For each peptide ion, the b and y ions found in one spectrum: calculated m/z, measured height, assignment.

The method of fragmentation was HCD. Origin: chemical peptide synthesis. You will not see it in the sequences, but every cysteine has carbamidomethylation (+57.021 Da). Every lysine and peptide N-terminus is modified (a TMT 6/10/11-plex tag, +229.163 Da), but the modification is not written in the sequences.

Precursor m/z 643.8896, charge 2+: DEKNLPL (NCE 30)
229.155 | 22 [y2+]
342.239 | 1 [y3+]
345.197 | 8 [b1+]
473.274 | 29 [b4++]
474.240 | 3 [b2+]
529.816 | 100 [b5++]
578.342 | 7 [b6++]
813.540 | 1 [y5+]
942.582 | 1 [y6+]
945.541 | 2 [b4+]
1058.625 | 4 [b5+]

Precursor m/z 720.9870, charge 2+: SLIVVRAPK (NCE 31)
317.202 | 46 [b1+]
376.276 | 100 [y1+]
430.286 | 58 [b2+]
449.308 | 13 [b6++]
449.805 | 10 [y6++]
473.328 | 84 [y2+]
484.826 | 18 [b7++]
506.347 | 11 [y7++]
543.370 | 70 [b3+]
544.366 | 63 [y3+]
642.439 | 55 [b4+]
741.507 | 22 [b5+]
799.535 | 27 [y5+]
897.608 | 48 [b6+]
898.604 | 71 [y6+]
968.645 | 33 [b7+]
1011.688 | 46 [y7+]
1124.772 | 49 [y8+]

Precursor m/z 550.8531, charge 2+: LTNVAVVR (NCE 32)
175.119 | 100 [y1+]
274.187 | 9 [y2+]
343.254 | 27 [b1+]
373.256 | 4 [y3+]
444.302 | 16 [b2+]
543.361 | 7 [y5+]
558.345 | 46 [b3+]

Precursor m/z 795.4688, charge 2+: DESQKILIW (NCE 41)
205.097 | 5 [y1+]
318.181 | 2 [y2+]
345.197 | 24 [b1+]
474.240 | 18 [b2+]
523.798 | 100 [b5++]
561.272 | 13 [b3+]
580.340 | 78 [b6++]
636.882 | 43 [b7++]
689.330 | 22 [b4+]
693.424 | 6 [b8++]
901.607 | 2 [y5+]
1046.588 | 5 [b5+]
1159.672 | 2 [b6+]
1245.740 | 1 [y8+]

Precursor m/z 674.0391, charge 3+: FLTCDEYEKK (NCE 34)
367.270 | 37 [y2++]
376.276 | 28 [y1+]
377.239 | 50 [b1+]
431.792 | 9 [y3++]
490.323 | 26 [b2+]
513.323 | 38 [y4++]
577.845 | 100 [y5++]
591.370 | 13 [b3+]
635.358 | 9 [y6++]
715.374 | 18 [y7++]
733.534 | 7 [y2+]
751.401 | 4 [b4+]
765.897 | 31 [y8++]
822.439 | 35 [y9++]
822.921 | 29 [b9++]
862.576 | 6 [y3+]
866.428 | 36 [b5+]
995.471 | 10 [b6+]
1025.640 | 2 [y4+]
1154.682 | 2 [y5+]
1158.534 | 2 [b7+]
1287.576 | 5 [b8+]

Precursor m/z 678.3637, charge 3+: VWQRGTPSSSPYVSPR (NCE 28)
175.119 | 38 [y1+]
272.172 | 36 [y2+]
329.239 | 54 [b1+]
359.204 | 26 [y3+]
359.698 | 26 [y6++]
400.242 | 98 [b4++]
403.214 | 8 [y7++]
428.753 | 16 [b5++]
458.272 | 12 [y4+]
479.277 | 54 [b6++]
515.318 | 12 [b2+]
538.772 | 68 [y10++]
571.319 | 20 [b8++]
614.835 | 20 [b9++]
621.336 | 8 [y5+]
643.377 | 20 [b3+]
658.351 | 100 [b10++]
718.388 | 76 [y6+]
759.887 | 14 [y14++]
788.409 | 58 [b12++]
805.420 | 26 [y7+]
837.944 | 68 [b13++]
852.926 | 76 [y15++]
881.460 | 84 [b14++]
892.452 | 20 [y8+]
979.484 | 12 [y9+]
1076.537 | 38 [y10+]
1234.606 | 18 [y12+]

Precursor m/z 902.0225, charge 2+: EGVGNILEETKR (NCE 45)
175.119 | 86 [y1+]
359.213 | 91 [b1+]
416.234 | 100 [b2+]
532.377 | 16 [y2+]
572.324 | 36 [b4+]
633.424 | 28 [y3+]
686.367 | 100 [b5+]
762.467 | 25 [y4+]
799.451 | 34 [b6+]
891.510 | 8 [y5+]
912.535 | 18 [b7+]
1004.594 | 13 [y6+]
1041.578 | 16 [b8+]
1117.678 | 5 [y7+]
1170.620 | 8 [b9+]
1231.721 | 4 [y8+]
1288.742 | 18 [y9+]
1444.832 | 12 [y11+]

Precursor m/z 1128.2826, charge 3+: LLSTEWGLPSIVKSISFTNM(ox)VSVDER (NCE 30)
175.119 | 21 [y1+]
304.162 | 100 [y2+]
343.254 | 29 [b1+]
419.188 | 6 [y3+]
456.338 | 24 [b2+]
518.257 | 2 [y4+]
543.370 | 12 [b3+]
605.289 | 10 [y5+]
644.418 | 9 [b4+]
773.461 | 31 [b5+]
851.393 | 2 [y7+]
929.483 | 6 [y14++]
942.074 | 30 [b13++]
959.540 | 18 [b6+]
965.436 | 3 [y8+]
979.017 | 4 [y15++]
985.590 | 21 [b14++]
1016.561 | 24 [b7+]
1035.559 | 4 [y16++]
1042.132 | 23 [b15++]
1066.483 | 3 [y9+]
1085.648 | 13 [b16++]
1127.601 | 25 [y18++]
1129.646 | 43 [b8+]
1159.182 | 6 [b17++]
1184.143 | 4 [y19++]
1209.706 | 4 [b18++]
1212.654 | 15 [y20++]
1266.728 | 5 [b19++]
1300.584 | 15 [y11+]
1305.694 | 12 [y21++]
1313.730 | 4 [b10+]
1389.779 | 8 [b21++]
1413.668 | 4 [y12+]
1420.739 | 4 [y23++]
1500.700 | 8 [y13+]
1520.797 | 7 [y25++]
1540.343 | 23 [b24++]
1604.864 | 5 [b25++]